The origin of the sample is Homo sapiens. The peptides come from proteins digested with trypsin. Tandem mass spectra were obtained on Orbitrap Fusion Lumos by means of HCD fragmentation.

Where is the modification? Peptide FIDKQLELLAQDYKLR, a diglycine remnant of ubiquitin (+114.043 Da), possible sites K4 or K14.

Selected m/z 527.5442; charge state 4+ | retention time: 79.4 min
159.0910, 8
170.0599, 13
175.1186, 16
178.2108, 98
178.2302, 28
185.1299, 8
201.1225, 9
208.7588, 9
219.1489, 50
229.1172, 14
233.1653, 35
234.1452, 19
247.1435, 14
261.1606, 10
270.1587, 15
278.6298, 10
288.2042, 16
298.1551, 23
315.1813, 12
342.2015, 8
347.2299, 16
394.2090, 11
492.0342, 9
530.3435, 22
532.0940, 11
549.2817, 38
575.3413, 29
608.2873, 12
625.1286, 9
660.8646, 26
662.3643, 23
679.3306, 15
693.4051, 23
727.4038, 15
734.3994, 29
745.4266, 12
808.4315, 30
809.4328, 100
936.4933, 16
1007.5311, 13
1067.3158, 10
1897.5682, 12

Position of the modification: K14. Written out: FIDKQLELLAQDYK[+114.0429]LR. K14, not K4, is consistent with y(3) at 530.3435, y(4) at 693.4051 and y(5) at 808.4315.

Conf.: 99%
Fragment assignments: a(2) 233.17 | y(5) 808.43 | y(4) 693.41 | y(3) 530.34 | y(6) 936.49 | y(1) 175.12 | y(2) 288.20 | y(7) 1007.53 | b(6) 745.43 | b(2) 261.16